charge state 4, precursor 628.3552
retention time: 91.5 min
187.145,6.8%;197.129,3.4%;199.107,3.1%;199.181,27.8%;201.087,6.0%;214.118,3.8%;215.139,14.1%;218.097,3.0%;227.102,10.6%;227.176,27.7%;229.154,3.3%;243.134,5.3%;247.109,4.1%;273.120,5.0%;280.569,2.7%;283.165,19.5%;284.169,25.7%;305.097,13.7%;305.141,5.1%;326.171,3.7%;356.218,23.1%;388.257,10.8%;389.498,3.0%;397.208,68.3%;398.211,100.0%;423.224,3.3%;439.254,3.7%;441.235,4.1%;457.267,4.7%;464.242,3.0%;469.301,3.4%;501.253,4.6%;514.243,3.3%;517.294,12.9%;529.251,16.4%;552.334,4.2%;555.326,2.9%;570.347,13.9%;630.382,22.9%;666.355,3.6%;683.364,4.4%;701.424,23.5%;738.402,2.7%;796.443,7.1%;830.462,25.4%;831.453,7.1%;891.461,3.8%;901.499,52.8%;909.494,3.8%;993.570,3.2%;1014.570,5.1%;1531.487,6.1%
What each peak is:
| m/z | ion |
|---|---|
| 901.50 | y8 |
| 199.18 | a2 |
| 227.18 | b2 |
| 830.46 | y7 |
| 701.42 | y6 |
| 356.22 | b3 |
| 630.38 | y5 |
| 215.14 | int IT |
| 570.35 | b5 |
| 517.29 | y4 |
| 388.26 | y3 |
| 227.10 | int PE |
| 796.44 | b7 |
| 187.15 | int IT-CO |
| 201.09 | int AE |
| 243.13 | int LE |
| 1014.57 | y9 |
| 273.12 | int GNT |
| 457.27 | int LEIT |
| 552.33 | b5-H2O |
| 441.24 | int EITP |
| 469.30 | b4 |
| 197.13 | int IT-H2O |
| 199.11 | int TP |
Interpretation: ILEITPELTTLGNTLAEALELQK (prob. 99%)
Molecular formula: C112H192N26O38
Monoisotopic mass: 2509.3891 Da
Precursor mass error: +1.0 ppm
Explained intensity: 50%
Source protein: Ig-like domain-containing protein (PSYICH_LOCUS13317, A0A9P0D3B4)
Neutral mass: 2509.392 Da
Order not fixed by the main ion series: P6-E7, L8-T14, L21-K23

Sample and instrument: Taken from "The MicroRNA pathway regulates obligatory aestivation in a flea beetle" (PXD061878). Sample source (organism): Psylliodes chrysocephalus. Recorded for this sample: material: whole body, adult females (pool of 4). Digestion enzyme: trypsin. Precursors were fragmented using HCD; instrument: Q Exactive.